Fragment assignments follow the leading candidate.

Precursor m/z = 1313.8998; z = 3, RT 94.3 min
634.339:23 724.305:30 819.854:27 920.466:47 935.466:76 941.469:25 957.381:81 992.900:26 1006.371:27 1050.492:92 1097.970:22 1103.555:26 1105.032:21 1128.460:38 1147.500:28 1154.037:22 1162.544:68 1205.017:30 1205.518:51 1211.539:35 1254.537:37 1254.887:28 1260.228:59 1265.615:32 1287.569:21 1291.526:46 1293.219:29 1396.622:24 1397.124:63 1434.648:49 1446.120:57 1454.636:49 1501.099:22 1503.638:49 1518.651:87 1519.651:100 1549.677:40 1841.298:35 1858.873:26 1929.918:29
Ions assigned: 634.339 = b3 | 724.305 = y6 | 920.466 = b11^2 | 935.466 = b6 | 1050.492 = b7 | 1105.032 = b15-H3PO4^2 | 1128.460 = y9 | 1147.500 = b8-NH3 | 1162.544 = b16-H3PO4^2 | 1211.539 = b16^2 | 1291.526 = y10 | 1396.622 = y21-H3PO4^2 | 1397.124 = y21-H3PO4^2 13C | 1518.651 = y12 | 1519.651 = y12 13C
What it could be:
1. (+304.21)-EAESVDDNNK(+304.21)EGNES(+79.97)DNIYC(+57.02)MLC(+57.02)SSNTR - 90%
Modified residues: a TMTpro tag on the N-terminus, a TMTpro tag on K10, phosphorylation on S15, carbamidomethylation on C20 and carbamidomethylation on C23
Error: -2.9 ppm
Protein match: Plasmodium RESA N-terminal domain-containing protein (PF3D7_0401800, Q8I207)
Stretches of unproven order: E1-E3, S4-D6, N8-E11, G12-D16, N17-I18, C20-L22, C23-R28

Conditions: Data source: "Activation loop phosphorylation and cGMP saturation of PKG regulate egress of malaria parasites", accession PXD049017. The sample was prepared from Plasmodium falciparum 3D7. Sample details: strain: 3D7; material: schizonts; treatment: compound 2 for 2 h then washout for 15 min; extract: phosphopeptides (SMOAC TiO2 and Fe-NTA), high pH reversed-phase fraction; tmt mix: PKG-GFP control, pkg T695A and pkg T695E lines (rapamycin treated), 3 biological x 2 technical replicates; fraction: 4. Digested with trypsin. Setup: Orbitrap Eclipse, CID.